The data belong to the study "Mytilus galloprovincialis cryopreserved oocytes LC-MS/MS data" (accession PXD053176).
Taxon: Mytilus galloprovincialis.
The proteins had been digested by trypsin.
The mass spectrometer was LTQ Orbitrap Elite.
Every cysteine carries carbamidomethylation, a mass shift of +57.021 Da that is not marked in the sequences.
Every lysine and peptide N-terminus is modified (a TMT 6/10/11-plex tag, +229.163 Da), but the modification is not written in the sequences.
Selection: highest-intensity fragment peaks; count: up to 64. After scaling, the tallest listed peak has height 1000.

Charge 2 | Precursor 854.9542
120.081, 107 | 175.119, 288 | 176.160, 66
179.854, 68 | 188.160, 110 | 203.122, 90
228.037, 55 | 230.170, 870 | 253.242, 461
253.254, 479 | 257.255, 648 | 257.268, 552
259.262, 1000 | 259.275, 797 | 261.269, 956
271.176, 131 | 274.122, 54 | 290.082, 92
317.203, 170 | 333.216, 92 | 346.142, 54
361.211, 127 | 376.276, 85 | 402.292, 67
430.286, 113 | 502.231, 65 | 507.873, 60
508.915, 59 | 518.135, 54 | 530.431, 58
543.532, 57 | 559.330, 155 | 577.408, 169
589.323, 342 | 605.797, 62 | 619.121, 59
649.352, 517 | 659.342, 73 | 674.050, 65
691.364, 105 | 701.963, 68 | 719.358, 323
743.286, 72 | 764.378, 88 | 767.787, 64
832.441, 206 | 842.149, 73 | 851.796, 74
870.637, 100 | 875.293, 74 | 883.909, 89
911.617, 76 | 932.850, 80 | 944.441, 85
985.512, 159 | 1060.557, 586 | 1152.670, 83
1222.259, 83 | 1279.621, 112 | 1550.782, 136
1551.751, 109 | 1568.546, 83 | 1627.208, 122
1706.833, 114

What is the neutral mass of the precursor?
The value is 1707.894 Da, the product of (m/z − 1.00728) and 2.

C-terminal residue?
Arginine (R)

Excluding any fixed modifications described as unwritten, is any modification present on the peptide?
No modification to report.

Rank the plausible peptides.
SIECLLDMVMLR (very high)

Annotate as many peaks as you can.
175.119 y1+, 230.170 intact tag, 271.176 y2-NH3+, 317.203 b1+, 346.142 internal DMV, 402.292 a2+, 430.286 b2+, 502.231 internal CLLD, 559.330 b3+, 649.352 y5+, 691.364 a4+, 719.358 b4+, 764.378 y6+, 832.441 b5+, 1060.557 b7+, 1279.621 y10+

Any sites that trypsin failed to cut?
Zero missed sites.